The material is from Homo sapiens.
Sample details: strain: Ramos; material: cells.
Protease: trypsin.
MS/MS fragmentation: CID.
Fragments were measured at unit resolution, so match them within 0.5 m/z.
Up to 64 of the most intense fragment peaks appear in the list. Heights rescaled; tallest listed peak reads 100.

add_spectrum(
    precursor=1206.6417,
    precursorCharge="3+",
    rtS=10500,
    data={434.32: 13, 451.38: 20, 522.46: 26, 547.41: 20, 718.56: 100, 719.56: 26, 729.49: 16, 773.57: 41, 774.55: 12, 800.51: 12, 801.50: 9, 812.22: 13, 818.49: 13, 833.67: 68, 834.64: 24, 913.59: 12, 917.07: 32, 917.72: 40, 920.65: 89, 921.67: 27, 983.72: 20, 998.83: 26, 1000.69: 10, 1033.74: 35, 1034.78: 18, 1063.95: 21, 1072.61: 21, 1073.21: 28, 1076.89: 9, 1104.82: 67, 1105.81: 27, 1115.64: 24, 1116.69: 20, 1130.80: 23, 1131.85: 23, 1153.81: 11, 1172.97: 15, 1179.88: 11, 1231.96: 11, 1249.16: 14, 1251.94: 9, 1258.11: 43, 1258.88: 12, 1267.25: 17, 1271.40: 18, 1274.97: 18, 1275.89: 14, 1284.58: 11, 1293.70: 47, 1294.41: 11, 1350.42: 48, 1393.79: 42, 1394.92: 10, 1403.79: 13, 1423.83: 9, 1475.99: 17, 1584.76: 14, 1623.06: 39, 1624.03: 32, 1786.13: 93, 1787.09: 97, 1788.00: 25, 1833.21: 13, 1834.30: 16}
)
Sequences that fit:
1. (tmtpro)-ELPEPLFTDEFYPNFAEGIALSDPVAK(tmtpro) - 99%
Calculated mass: 3616.8838 Da | Matched intensity: 66% | Cleavages seen: 18 of 26 | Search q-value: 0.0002 | Source protein: Breakpoint cluster region protein (BCR, P11274) | Protein positions: 1134-1160 | Taxon: Homo sapiens | Neutral mass: 3616.903 Da | Order not fixed by the main ion series: P3-E4, P5-L6, D9-E10, P13-A16, G18-I19, P24-V25
Marked peaks: 434.32 [b1], 451.38 [y1], 522.46 [y2], 547.41 [b2], 718.56 [y4], 719.56 [y4+i], 773.57 [b4], 774.55 [b4+i], 833.67 [y5], 834.64 [y5+i], 917.07 [y15²⁺], 920.65 [y6], 921.67 [y6+i], 983.72 [b6], 998.83 [y16²⁺], 1033.74 [y7], 1034.78 [y7+i], 1104.82 [y8], 1105.81 [y8+i], 1130.80 [b7], 1172.97 [b17²⁺], 1231.96 [b8], 1258.11 [b19²⁺], 1274.97 [y10], 1275.89 [y10+i], 1403.79 [y11], 1475.99 [b10], 1623.06 [b11], 1624.03 [b11+i], 1786.13 [b12], 1787.09 [b12+i], 1833.21 [y15], 1834.30 [y15+i]